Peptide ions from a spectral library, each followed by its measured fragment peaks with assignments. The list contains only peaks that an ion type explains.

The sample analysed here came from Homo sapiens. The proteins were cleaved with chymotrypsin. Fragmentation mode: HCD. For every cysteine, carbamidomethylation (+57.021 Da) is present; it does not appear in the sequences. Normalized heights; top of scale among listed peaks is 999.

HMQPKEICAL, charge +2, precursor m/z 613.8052
m=132.102 i=115 (y1), m=133.043 i=130 (immonium C(cam)), m=203.140 i=151 (y2), m=204.081 i=162 (int. CA-CO), m=226.156 i=93 (int. PK), m=232.076 i=334 (int. CA), m=241.113 i=209 (a2), m=269.107 i=999 (b2),
m=274.123 i=148 (int. IC), m=345.160 i=128 (y3-H2O), m=363.171 i=330 (y3), m=367.177 i=72 (b6-H2O++), m=376.183 i=99 (b6++), m=379.156 i=802 (b3-H2O), m=380.140 i=73 (b3-NH3), m=397.167 i=607 (b3),
m=432.725 i=121 (b7++), m=468.283 i=104 (int. PKEI), m=512.741 i=269 (b8++), m=548.259 i=336 (b9++), m=604.801 i=73 (precursor-H2O++), m=622.315 i=96 (b5), m=628.314 i=175 (int. PKEIC), m=699.352 i=267 (int. PKEICA),
m=733.347 i=238 (b6-H2O), m=733.395 i=82 (y6), m=751.358 i=157 (b6), m=830.446 i=657 (y7), m=836.447 i=98 (a7), m=864.442 i=388 (b7), m=940.494 i=211 (y8-H2O), m=941.481 i=351 (y8-NH3),
m=958.505 i=199 (y8), m=1024.472 i=90 (b8), m=1089.545 i=256 (y9)
Probability: 99%